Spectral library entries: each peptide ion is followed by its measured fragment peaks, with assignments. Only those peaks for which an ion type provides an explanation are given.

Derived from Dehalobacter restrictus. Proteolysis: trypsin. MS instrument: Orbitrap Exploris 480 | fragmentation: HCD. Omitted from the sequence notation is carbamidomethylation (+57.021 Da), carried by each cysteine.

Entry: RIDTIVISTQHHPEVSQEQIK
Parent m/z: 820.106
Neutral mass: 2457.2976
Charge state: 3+
#mz	Relative	label
110.071	74	immonium H
129.102	14	y1-H2O
130.086	9	y1-NH3
147.113	19	y1
260.197	10	y2
385.220	17	b3
529.278	7	y9²⁺
588.805	8	y10-H2O²⁺
597.808	15	y10²⁺
632.853	29	b11²⁺
666.337	6	y11²⁺
698.419	12	b6
701.383	38	b12²⁺
732.386	8	y6
811.508	11	b7
814.432	19	b14²⁺
831.458	6	y7
863.962	8	b15²⁺
864.463	10	b15²⁺+i
971.506	9	b17²⁺
1036.034	17	b18²⁺
1057.552	100	y9
1100.061	28	b19²⁺
1127.642	44	b10
1194.616	10	y10
1236.702	9	a11
1264.701	36	b11
1401.760	13	b12
Confidence: firm